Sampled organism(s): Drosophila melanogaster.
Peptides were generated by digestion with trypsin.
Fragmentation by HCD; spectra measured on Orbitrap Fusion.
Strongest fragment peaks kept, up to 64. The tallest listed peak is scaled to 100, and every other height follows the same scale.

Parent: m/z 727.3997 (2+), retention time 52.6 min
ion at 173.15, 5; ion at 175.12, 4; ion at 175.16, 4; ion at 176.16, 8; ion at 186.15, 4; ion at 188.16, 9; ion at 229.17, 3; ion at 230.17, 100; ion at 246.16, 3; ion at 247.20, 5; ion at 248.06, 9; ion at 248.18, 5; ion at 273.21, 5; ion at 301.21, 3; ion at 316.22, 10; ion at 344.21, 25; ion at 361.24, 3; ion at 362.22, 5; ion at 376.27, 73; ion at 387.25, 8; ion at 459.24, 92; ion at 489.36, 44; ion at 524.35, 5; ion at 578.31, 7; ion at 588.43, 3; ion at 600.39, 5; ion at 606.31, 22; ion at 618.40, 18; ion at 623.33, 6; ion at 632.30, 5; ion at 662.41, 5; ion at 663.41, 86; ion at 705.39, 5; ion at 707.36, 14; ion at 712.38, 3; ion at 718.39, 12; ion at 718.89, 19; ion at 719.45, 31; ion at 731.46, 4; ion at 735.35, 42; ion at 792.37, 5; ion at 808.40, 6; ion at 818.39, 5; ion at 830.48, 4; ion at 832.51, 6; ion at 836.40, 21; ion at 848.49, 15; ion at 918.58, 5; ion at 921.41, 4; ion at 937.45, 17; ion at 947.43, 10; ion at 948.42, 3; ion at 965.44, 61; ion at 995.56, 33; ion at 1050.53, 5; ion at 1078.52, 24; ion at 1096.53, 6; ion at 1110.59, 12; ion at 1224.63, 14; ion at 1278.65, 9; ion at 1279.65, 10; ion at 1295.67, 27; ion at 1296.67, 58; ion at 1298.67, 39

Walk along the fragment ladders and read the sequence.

For the precursor at m/z 727.3997 in charge state 2+, the neutral mass is 1452.785 Da.

y ladder, read from the C-terminal end, beginning with water plus a proton (19.018):
y1 376.27: +357.25 = K(+229.16)
y2 489.36: +113.09 = L/I
y3 618.40: +129.04 = E
y4 719.45: +101.05 = T
y5 848.49: +129.04 = E
y6 995.56: +147.07 = F
y7 1110.59: +115.03 = D
Mass difference, last y ion to MH+: 343.20 = N with the terminal +229.16

b ions, from the N-terminus, starting at a proton (1.007):
b1 344.21: +343.20 = N with the terminal +229.16
b2 459.24: +115.03 = D
b3 606.31: +147.07 = F
b4 735.35: +129.04 = E
b5 836.40: +101.05 = T
b6 965.44: +129.04 = E
b7 1078.52: +113.08 = L/I
Whole peptide (MH+, less water) minus the last b ion: 357.26 = K(+229.16)

The match is [TMT6plex]-NDFETEIK[TMT6plex] (calculated mass 1452.787 Da). The mass differences alone cannot distinguish L from I.

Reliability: 0.99
Fragment matches:
230.17 whole tag
316.22 a1
344.21 b1
376.27 y1
459.24 b2
489.36 y2
578.31 a3
600.39 y3-H2O
606.31 b3
618.40 y3
707.36 a4
718.39 parent-H2O++
718.89 parent-NH3++
719.45 y4
735.35 b4
808.40 a5
818.39 b5-H2O
830.48 y5-H2O
836.40 b5
848.49 y5
937.45 a6
947.43 b6-H2O
948.42 b6-NH3
965.44 b6
995.56 y6
1050.53 a7
1078.52 b7
1110.59 y7